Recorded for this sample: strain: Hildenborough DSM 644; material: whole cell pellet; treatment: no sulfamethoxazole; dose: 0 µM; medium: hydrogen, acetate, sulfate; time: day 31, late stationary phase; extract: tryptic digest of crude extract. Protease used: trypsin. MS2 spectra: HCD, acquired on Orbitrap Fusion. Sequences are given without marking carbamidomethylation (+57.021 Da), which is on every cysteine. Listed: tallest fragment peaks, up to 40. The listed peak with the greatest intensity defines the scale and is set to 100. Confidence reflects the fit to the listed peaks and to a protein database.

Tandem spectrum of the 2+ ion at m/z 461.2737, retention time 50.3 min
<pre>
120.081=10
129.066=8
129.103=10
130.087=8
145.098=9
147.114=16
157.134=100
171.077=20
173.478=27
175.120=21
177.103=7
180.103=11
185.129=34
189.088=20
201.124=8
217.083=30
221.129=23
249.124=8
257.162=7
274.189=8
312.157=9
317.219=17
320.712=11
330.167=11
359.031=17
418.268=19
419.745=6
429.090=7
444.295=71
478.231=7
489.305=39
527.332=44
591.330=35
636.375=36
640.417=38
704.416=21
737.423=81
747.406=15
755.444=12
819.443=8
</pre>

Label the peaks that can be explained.
147.114,y(1) +K
317.219,y(3) +GI
418.268,y(4) +T
489.305,y(5) +A
636.375,y(6) +F
737.423,y(7) +T
185.129,b(2) +AL
129.103,y(1)-H2O
130.087,y(1)-NH3
201.124,y(4)-NH3^2+
157.134,a(2)
221.129,internal TF-CO
249.124,internal TF
120.081,imm(F)

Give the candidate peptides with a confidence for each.
1. ALTFATGIK (confidence 99%)
Likely also present: TDLM(+15.99)GLVR/2 at m/z 460.75, with y(1) 175.120, b(2) 217.083, y(2) 274.189, b(3) 330.167, y(4) 444.295, y(5) 591.330, y(6) 704.416, y(7) 819.443